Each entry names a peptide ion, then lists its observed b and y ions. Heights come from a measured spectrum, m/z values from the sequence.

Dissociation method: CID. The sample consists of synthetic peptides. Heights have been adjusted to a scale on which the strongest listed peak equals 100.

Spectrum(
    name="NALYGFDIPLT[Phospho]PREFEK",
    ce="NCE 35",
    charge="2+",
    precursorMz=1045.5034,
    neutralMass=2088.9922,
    data={
    299.171: (3, "b3"),
    423.224: (4, "y3"),
    462.235: (6, "b4"),
    519.256: (7, "b5"),
    550.263: (4, "y8^2"),
    552.266: (4, "y4"),
    598.789: (4, "y9^2"),
    655.331: (3, "y10^2"),
    666.325: (8, "b6"),
    708.367: (4, "y5"),
    769.874: (1, "b13^2"),
    781.352: (19, "b7"),
    786.379: (5, "y12^2"),
    805.420: (90, "y6"),
    814.890: (3, "y13^2"),
    894.436: (42, "b8"),
    896.421: (17, "y14^2"),
    952.963: (12, "y15^2"),
    972.451: (13, "b16^2"),
    986.434: (18, "y7"),
    988.482: (38, "y16^2"),
    991.488: (5, "b9"),
    1099.518: (18, "y8"),
    1104.572: (4, "b10"),
    1196.571: (100, "y9"),
    1285.586: (1, "b11"),
    1309.655: (27, "y10"),
    1424.682: (10, "y11"),
    1538.740: (3, "b13"),
    1571.750: (2, "y12"),
    1628.772: (5, "y13"),
    1791.835: (4, "y14"),
    1814.851: (1, "b15"),
    1943.894: (3, "b16")
}
)

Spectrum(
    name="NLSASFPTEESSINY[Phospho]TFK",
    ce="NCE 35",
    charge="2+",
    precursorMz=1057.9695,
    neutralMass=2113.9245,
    data={
    395.229: (3, "y3"),
    473.235: (3, "b5"),
    584.750: (9, "y9^2"),
    620.304: (8, "b6"),
    638.259: (5, "y4"),
    699.795: (2, "y11^2"),
    717.357: (2, "b7"),
    748.321: (9, "y12^2"),
    752.302: (10, "y5"),
    818.404: (4, "b8"),
    821.855: (12, "y13^2"),
    865.386: (7, "y6"),
    900.890: (10, "y15^2"),
    944.406: (19, "y16^2"),
    947.447: (4, "b9"),
    952.418: (10, "y7"),
    1000.948: (8, "y17^2"),
    1039.450: (68, "y8"),
    1076.490: (2, "b10"),
    1163.521: (4, "b11"),
    1168.492: (14, "y9"),
    1250.554: (1, "b12"),
    1297.535: (4, "y10"),
    1363.638: (4, "b13"),
    1398.583: (4, "y11"),
    1477.681: (10, "b14"),
    1495.635: (100, "y12"),
    1642.704: (14, "y13"),
    1720.710: (2, "b15"),
    1729.736: (9, "y14"),
    1800.773: (2, "y15"),
    1821.758: (1, "b16"),
    1887.805: (1, "y16"),
    1968.826: (1, "b17")
}
)

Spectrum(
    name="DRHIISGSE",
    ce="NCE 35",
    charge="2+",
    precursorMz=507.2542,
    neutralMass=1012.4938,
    data={
    148.060: (4, "y1"),
    235.092: (5, "y2"),
    261.643: (1, "b4^2"),
    272.135: (2, "b2"),
    292.114: (3, "y3"),
    318.185: (1, "b5^2"),
    361.701: (4, "b6^2"),
    379.146: (11, "y4"),
    390.212: (5, "b7^2"),
    409.194: (6, "b3"),
    433.728: (38, "b8^2"),
    449.741: (17, "y8^2"),
    492.230: (100, "y5"),
    522.278: (12, "b4"),
    605.314: (3, "y6"),
    635.362: (38, "b5"),
    722.394: (6, "b6"),
    742.373: (3, "y7"),
    779.416: (6, "b7"),
    866.448: (11, "b8")
}
)

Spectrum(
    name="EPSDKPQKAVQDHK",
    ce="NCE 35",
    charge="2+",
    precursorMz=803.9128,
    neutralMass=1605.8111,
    data={
    284.172: (33, "y2"),
    589.836: (53, "y10^2"),
    626.326: (7, "y5"),
    690.865: (20, "y12^2"),
    730.860: (40, "b13^2"),
    739.392: (100, "y13^2"),
    1050.569: (40, "y9"),
    1178.664: (7, "y10"),
    1323.654: (40, "b12")
}
)

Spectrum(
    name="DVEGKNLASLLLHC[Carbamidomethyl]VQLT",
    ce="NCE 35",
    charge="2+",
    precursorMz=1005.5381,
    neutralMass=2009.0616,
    data={
    344.145: (2, "b3"),
    361.208: (2, "y3"),
    401.167: (2, "b4"),
    529.262: (4, "b5"),
    620.307: (5, "y5"),
    627.359: (2, "b12^2"),
    643.305: (7, "b6"),
    684.389: (2, "y12^2"),
    695.888: (5, "b13^2"),
    741.411: (2, "y13^2"),
    756.389: (14, "b7"),
    757.366: (41, "y6"),
    775.903: (9, "b14^2"),
    805.458: (3, "y14^2"),
    825.438: (17, "b15^2"),
    827.426: (15, "b8"),
    833.969: (23, "y15^2"),
    870.450: (27, "y7"),
    889.467: (62, "b16^2"),
    898.490: (9, "y16^2"),
    914.458: (6, "b9"),
    946.009: (100, "b17^2"),
    948.025: (23, "y17^2"),
    983.534: (20, "y8"),
    1027.542: (8, "b10"),
    1096.618: (9, "y9"),
    1140.626: (15, "b11"),
    1183.650: (23, "y10"),
    1253.710: (21, "b12"),
    1254.688: (33, "y11"),
    1367.771: (7, "y12"),
    1390.769: (21, "b13"),
    1481.814: (12, "y13"),
    1550.800: (4, "b14"),
    1649.868: (13, "b15"),
    1666.931: (1, "y15")
}
)

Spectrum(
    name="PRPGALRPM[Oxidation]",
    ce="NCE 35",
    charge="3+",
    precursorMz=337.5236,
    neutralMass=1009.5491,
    data={
    166.053: (18, "y1"),
    204.621: (4, "b4^2"),
    240.140: (26, "b5^2"),
    254.161: (49, "b2"),
    263.106: (42, "y2"),
    266.649: (8, "y4^2"),
    296.682: (15, "b6^2"),
    302.168: (5, "y5^2"),
    374.732: (56, "b7^2"),
    379.205: (100, "y7^2"),
    408.235: (9, "b4"),
    419.207: (34, "y3"),
    423.259: (24, "b8^2"),
    457.255: (19, "y8^2"),
    479.272: (24, "b5"),
    532.291: (22, "y4"),
    603.328: (3, "y5"),
    660.350: (3, "y6")
}
)

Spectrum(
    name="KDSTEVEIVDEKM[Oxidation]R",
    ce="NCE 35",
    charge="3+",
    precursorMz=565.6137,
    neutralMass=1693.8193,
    data={
    225.628: (3, "y3^2"),
    244.129: (1, "b2"),
    281.129: (6, "b5^2"),
    290.150: (7, "y4^2"),
    322.154: (3, "y2"),
    347.663: (3, "y5^2"),
    395.185: (1, "b7^2"),
    397.197: (7, "y6^2"),
    450.249: (4, "y3"),
    451.727: (2, "b8^2"),
    453.739: (11, "y7^2"),
    501.261: (1, "b9^2"),
    518.261: (3, "y8^2"),
    579.292: (7, "y4"),
    623.296: (2, "b11^2"),
    632.316: (3, "y10^2"),
    660.320: (4, "b6"),
    682.840: (3, "y11^2"),
    694.319: (27, "y5"),
    726.356: (36, "y12^2"),
    783.869: (100, "y13^2"),
    789.362: (18, "b7"),
    793.387: (13, "y6"),
    902.447: (8, "b8"),
    906.471: (4, "y7"),
    1001.515: (2, "b9"),
    1035.514: (3, "y8"),
    1116.542: (4, "b10"),
    1245.584: (1, "b11")
}
)

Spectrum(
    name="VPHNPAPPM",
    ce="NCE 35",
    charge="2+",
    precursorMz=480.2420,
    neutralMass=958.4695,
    data={
    247.111: (16, "y2"),
    334.187: (2, "b3"),
    344.164: (100, "y3"),
    357.190: (4, "b7^2"),
    405.716: (8, "b8^2"),
    430.708: (2, "y8^2"),
    448.230: (9, "b4"),
    512.254: (2, "y5"),
    616.320: (80, "b6"),
    626.297: (1, "y6"),
    713.373: (11, "b7")
}
)

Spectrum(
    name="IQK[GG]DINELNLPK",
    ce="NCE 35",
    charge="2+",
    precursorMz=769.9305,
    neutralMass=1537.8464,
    data={
    242.150: (9, "b2"),
    244.166: (22, "y2"),
    357.250: (11, "y3"),
    413.725: (1, "b6^2"),
    414.235: (1, "y7^2"),
    470.777: (3, "y8^2"),
    471.293: (23, "y4"),
    478.246: (1, "b7^2"),
    484.288: (38, "b3"),
    528.290: (1, "y9^2"),
    584.377: (22, "y5"),
    591.809: (6, "b9^2"),
    599.315: (12, "b4"),
    648.351: (7, "b10^2"),
    649.359: (100, "y10^2"),
    696.878: (11, "b11^2"),
    712.399: (52, "b5"),
    713.419: (63, "y6"),
    826.442: (8, "b6"),
    827.462: (44, "y7"),
    940.546: (26, "y8"),
    955.484: (11, "b7"),
    1055.573: (66, "y9"),
    1068.568: (13, "b8"),
    1182.611: (11, "b9"),
    1295.695: (54, "b10"),
    1297.711: (61, "y10"),
    1392.748: (2, "b11")
}
)

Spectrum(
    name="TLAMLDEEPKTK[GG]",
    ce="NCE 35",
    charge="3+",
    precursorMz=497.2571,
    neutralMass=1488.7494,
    data={
    215.139: (9, "b2"),
    286.176: (1, "b3"),
    294.179: (9, "y4^2"),
    417.217: (2, "b4"),
    423.222: (1, "y6^2"),
    480.735: (1, "y7^2"),
    490.298: (2, "y3"),
    530.301: (2, "b5"),
    537.277: (5, "y8^2"),
    587.351: (15, "y4"),
    602.798: (4, "y9^2"),
    615.308: (1, "b11^2"),
    638.316: (100, "y10^2"),
    645.328: (2, "b6"),
    694.858: (3, "y11^2"),
    716.394: (2, "y5"),
    774.370: (2, "b7"),
    903.413: (1, "b8")
}
)

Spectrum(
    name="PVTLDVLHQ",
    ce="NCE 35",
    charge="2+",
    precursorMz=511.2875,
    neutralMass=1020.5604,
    data={
    147.076: (1, "y1"),
    197.128: (22, "b2"),
    284.135: (10, "y2"),
    298.176: (10, "b3"),
    397.219: (10, "y3"),
    411.260: (5, "b4"),
    438.253: (12, "b8^2"),
    462.761: (2, "y8^2"),
    496.288: (14, "y4"),
    526.287: (9, "b5"),
    611.315: (19, "y5"),
    625.356: (6, "b6"),
    724.399: (18, "y6"),
    738.440: (6, "b7"),
    825.446: (100, "y7"),
    875.499: (11, "b8"),
    924.515: (5, "y8")
}
)

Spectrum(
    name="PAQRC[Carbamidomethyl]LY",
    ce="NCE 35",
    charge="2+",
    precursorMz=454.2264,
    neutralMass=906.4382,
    data={
    169.097: (13, "b2"),
    182.081: (55, "y1"),
    227.132: (8, "b4^2"),
    295.165: (8, "y2"),
    297.156: (5, "b3"),
    307.147: (16, "b5^2"),
    363.689: (100, "b6^2"),
    405.700: (3, "y6^2"),
    611.297: (13, "y4"),
    613.287: (13, "b5"),
    726.372: (55, "b6"),
    739.356: (42, "y5"),
    810.393: (24, "y6")
}
)

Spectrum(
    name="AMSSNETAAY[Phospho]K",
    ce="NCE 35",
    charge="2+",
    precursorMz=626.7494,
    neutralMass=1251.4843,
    data={
    203.085: (10, "b2"),
    290.117: (8, "b3"),
    317.136: (1, "y5^2"),
    377.149: (2, "b4"),
    390.142: (27, "y2"),
    438.679: (3, "y7^2"),
    461.180: (27, "y3"),
    482.195: (2, "y8^2"),
    491.192: (8, "b5"),
    525.711: (64, "y9^2"),
    532.217: (25, "y4"),
    591.231: (20, "y10^2"),
    620.234: (5, "b6"),
    633.264: (21, "y5"),
    721.282: (3, "b7"),
    762.307: (19, "y6"),
    792.319: (6, "b8"),
    863.356: (9, "b9"),
    876.350: (21, "y7"),
    963.382: (27, "y8"),
    1050.414: (100, "y9"),
    1106.386: (8, "b10")
}
)

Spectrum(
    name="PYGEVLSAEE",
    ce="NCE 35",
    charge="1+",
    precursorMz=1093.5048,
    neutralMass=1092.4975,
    data={
    318.145: (3, "b3"),
    435.172: (2, "y4"),
    447.187: (25, "b4"),
    546.256: (31, "b5"),
    548.256: (5, "y5"),
    647.325: (9, "y6"),
    659.340: (52, "b6"),
    746.372: (28, "b7"),
    776.367: (1, "y7"),
    817.409: (42, "b8"),
    833.389: (13, "y8"),
    946.452: (100, "b9"),
    996.452: (2, "y9")
}
)